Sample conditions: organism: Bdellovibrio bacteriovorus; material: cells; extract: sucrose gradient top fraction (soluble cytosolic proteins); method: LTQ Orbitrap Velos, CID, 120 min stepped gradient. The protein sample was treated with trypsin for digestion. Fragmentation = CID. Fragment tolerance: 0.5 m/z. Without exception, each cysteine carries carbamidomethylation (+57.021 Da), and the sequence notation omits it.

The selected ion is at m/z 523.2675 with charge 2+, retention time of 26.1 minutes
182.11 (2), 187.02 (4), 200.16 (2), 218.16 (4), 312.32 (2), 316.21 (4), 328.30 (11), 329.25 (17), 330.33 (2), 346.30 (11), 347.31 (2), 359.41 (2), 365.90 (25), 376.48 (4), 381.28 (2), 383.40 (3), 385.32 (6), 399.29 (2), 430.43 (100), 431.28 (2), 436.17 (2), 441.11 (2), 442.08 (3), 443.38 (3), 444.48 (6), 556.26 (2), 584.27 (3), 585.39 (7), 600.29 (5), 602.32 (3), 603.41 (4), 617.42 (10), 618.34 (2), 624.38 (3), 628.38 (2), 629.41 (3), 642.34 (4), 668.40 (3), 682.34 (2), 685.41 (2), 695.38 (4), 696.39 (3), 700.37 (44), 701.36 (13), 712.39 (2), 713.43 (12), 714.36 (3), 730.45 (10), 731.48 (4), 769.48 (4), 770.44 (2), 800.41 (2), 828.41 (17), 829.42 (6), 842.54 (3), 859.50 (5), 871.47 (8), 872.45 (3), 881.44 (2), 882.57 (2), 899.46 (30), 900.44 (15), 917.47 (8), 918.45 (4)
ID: ADELRDQAK
Confidence in the match: 0.99
Other possibilities: nothing close
Molecular formula: C42H72N14O17; Calculated monoisotopic mass: 1044.5200 Da; Mass error: +0.4 ppm; Intensity explained: 77%; Bonds covered: 7 of 8; Protein: Uncharacterized protein (AZI85_14590, A0A150WVF5); Order taken from the database: A1-D2
Ions assigned: 218.16 is y2 +AK | 346.30 is y3 +Q | 617.42 is y5 +RD | 730.45 is y6 +L | 365.90 is y6++ | 859.50 is y7 +E | 430.43 is y7++ | 187.02 is b2 +AD | 316.21 is b3 +E | 585.39 is b5 +LR | 700.37 is b6 +D | 828.41 is b7 +Q | 899.46 is b8 +A | 328.30 is y3-H2O | 329.25 is y3-NH3 | 600.29 is y5-NH3 | 713.43 is y6-NH3 | 842.54 is y7-NH3 | 682.34 is b6-H2O | 881.44 is b8-H2O | 871.47 is a8 | 618.34 is y5 iso1 | 701.36 is b6 iso1 | 714.36 is y6-NH3 iso1 | 731.48 is y6 iso1 | 829.42 is b7 iso1 | 900.44 is b8 iso1